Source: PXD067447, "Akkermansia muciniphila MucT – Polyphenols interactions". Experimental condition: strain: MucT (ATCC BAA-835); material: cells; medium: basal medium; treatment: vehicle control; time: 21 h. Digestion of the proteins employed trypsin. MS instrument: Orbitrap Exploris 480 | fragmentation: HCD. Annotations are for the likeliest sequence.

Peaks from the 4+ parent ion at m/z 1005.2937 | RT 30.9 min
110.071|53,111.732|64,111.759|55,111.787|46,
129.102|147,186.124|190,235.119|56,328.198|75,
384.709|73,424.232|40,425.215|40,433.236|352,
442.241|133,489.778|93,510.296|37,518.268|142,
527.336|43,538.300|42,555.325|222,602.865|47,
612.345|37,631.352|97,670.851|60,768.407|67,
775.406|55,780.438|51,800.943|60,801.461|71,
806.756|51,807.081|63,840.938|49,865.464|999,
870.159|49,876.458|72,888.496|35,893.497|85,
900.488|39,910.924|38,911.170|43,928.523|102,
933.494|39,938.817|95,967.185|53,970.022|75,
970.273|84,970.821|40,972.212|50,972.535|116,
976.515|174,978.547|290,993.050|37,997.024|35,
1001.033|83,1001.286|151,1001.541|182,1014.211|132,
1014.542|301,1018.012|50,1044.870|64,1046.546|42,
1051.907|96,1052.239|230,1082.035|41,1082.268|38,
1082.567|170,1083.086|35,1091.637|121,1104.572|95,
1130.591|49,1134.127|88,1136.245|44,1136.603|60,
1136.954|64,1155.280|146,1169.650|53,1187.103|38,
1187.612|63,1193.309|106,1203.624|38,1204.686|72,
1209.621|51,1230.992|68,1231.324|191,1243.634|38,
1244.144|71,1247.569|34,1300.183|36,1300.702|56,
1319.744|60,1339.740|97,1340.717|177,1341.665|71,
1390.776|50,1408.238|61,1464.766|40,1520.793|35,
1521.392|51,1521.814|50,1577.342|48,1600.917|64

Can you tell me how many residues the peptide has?
39 amino acid residues.

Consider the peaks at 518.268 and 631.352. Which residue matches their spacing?
Subtraction gives 113.084, which matches the residue mass of leucine or isoleucine (L/I) (113.084).

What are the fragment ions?
| m/z | ion |
|---|---|
| 518.268 | y5 |
| 631.352 | y6 +L |
| 768.407 | y7 +H |
| 384.709 | y7(2+) |
| 865.464 | y8 +P |
| 433.236 | y8(2+) |
| 978.547 | y9 +L |
| 489.778 | y9(2+) |
| 1091.637 | y10 +I |
| 602.865 | y11(2+) +L |
| 1319.744 | y12 +D |
| 1390.776 | y13 +A |
| 1600.917 | y15 +PI |
| 928.523 | y18(2+) +PSA |
| 1134.127 | y22(2+) |
| 1169.650 | y23(2+) +A |
| 1339.740 | y26(2+) +PKD |
| 893.497 | y26(3+) |
| 972.212 | y28(3+) +VH |
| 1155.280 | y33(3+) |
| 1230.992 | y35(3+) +NI |
| 328.198 | b4 |
| 442.241 | b5 +N |
| 555.325 | b6 +I |
| 612.345 | b7 +G |
| 775.406 | b8 +Y |
| 888.496 | b9 +L |
| 1104.572 | b11 +TD |
| 1203.624 | b12 +V |
| 670.851 | b13(2+) +H |
| 840.938 | b16(2+) +PKD |
| 876.458 | b17(2+) +A |
| 1018.012 | b20(2+) +PGE |
| 1130.591 | b22(2+) +KP |
| 1209.621 | b24(2+) +SA |
| 806.756 | b24(3+) |
| 900.488 | b27(3+) +PIA |
| 938.817 | b28(3+) +D |
| 976.515 | b29(3+) +L |
| 1520.793 | b30(2+) +I |
| 1014.211 | b30(3+) |
| 1577.342 | b31(2+) +L |
| 1051.907 | b31(3+) |
| 424.232 | b5-H2O |
| 425.215 | b5-NH3 |
| 538.300 | b6-NH3 |
| 1001.033 | p-NH3(4+) |
| 186.124 | internal GK |
| 235.119 | internal HP |
| 510.296 | internal PIADL |
| 110.071 | H immonium |
| 1001.286 | p-NH3(4+) M+1 |
| 1001.541 | p-NH3(4+) M+2 |
| 1014.542 | b30(3+) M+1 |
| 1052.239 | b31(3+) M+1 |
| 1231.324 | y35(3+) M+1 |

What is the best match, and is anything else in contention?
AAGKNIGYLTDVHPKDAPGEKPSAPIADLILPHLGANTR (prob. 0.99)

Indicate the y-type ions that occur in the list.
y5, y6, y7, y8, y9, y10, y11, y12, y13, y15, y18, y22, y23, y26, y28, y33 and y35.

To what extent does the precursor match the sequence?
The calculated m/z is 1005.2932, so the error is +0.5 ppm.

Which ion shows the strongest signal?
Peak m/z 865.464 -> y8: the last 8 residues (PHLGANTR), charge 1+.

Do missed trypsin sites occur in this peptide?
Count: 2. Location: after K4 and K15.